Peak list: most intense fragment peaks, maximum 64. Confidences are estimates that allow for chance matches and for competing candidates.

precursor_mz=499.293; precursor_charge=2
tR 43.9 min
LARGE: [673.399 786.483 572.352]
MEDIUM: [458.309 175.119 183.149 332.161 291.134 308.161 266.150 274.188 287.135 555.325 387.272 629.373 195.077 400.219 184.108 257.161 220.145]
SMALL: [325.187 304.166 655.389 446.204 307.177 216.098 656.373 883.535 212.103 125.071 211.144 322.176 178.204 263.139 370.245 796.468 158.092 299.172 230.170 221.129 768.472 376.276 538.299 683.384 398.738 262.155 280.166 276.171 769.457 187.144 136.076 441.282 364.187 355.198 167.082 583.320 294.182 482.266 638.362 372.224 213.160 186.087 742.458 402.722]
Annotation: 158.092 [y1-NH3], 175.119 [y1], 183.149 [internal PI-CO], 184.108 [a2], 186.087 [internal NA], 195.077 [b2-NH3], 211.144 [internal PI], 212.103 [b2], 213.160 [internal LV], 216.098 [internal TN], 257.161 [y2-NH3], 274.188 [y2], 287.135 [internal TNA], 299.172 [internal NAL], 307.177 [b3-H2O], 308.161 [b3-NH3], 325.187 [b3], 370.245 [y3-NH3], 387.272 [y3], 400.219 [internal ITNA], 441.282 [y4-NH3], 458.309 [y4], 555.325 [y5-NH3], 572.352 [y5], 655.389 [y6-H2O], 656.373 [y6-NH3], 673.399 [y6], 768.472 [y7-H2O], 769.457 [y7-NH3], 786.483 [y7], 883.535 [y8]
Rank 1: NPITNALVR
Estimated confidence: high
Modifications: none
Molecular formula: C43H76N14O13
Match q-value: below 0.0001
From protein: N-fatty-acyl-amino acid synthase/hydrolase PM20D1 (Pm20d1, Q8C165)
Position in protein: 328-336
Protein's organism: Mus musculus
Precursor neutral mass: 996.571 Da
Stretches of unproven order: none

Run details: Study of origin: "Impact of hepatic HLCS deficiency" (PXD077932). Sample species: Mus musculus. Sample details: run type: fraction series; material: liver; genotype: Hlcs floxed; time: 24 h fasted; tmt mix: eGFP-injected control and iCre-injected Hlcs liver knockout; fraction: 23. Digestion: trypsin. Tandem mass spectra were obtained on Orbitrap Fusion Lumos by means of HCD fragmentation.